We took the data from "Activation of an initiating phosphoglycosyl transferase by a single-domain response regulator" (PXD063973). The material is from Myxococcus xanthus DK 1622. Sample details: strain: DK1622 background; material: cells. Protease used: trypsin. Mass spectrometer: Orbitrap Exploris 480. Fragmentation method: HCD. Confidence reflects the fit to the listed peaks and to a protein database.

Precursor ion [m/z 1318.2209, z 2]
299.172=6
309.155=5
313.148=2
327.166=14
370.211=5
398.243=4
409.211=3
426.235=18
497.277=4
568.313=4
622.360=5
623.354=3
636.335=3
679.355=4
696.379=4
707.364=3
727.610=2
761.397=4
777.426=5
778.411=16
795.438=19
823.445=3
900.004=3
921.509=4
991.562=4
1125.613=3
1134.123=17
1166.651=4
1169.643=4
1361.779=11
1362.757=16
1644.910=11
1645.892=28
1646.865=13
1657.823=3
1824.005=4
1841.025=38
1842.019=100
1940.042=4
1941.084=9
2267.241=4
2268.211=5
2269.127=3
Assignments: y12 = 1361.78; y15 +PAD = 1644.91; y17 +PV = 1841.03; y18 +V = 1940.04; b3 +LNA = 299.17; b4 +A = 370.21; b6 +PT = 568.31; b7 +Q = 696.38; b8 +V = 795.44; b10 +PV = 991.56; y17-NH3 = 1824.01; b7-NH3 = 679.36; b8-H2O = 777.43; b8-NH3 = 778.41; b18-H2O = 1842.02; internal PTQ = 327.17; internal PTQV = 426.24; internal PTQVPV = 622.36
Best match: LNAAPTQVPVPADPVYLLDQTATIK
Confidence: fairly high
Mods: none
Calculated mass: 2634.4269 Da
Precursor mass error: +0.1 ppm
Intensity explained: 64%
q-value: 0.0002
Stretches of unproven order: L1-A3, P5-T6, P9-V10, P11-D13, P14-K25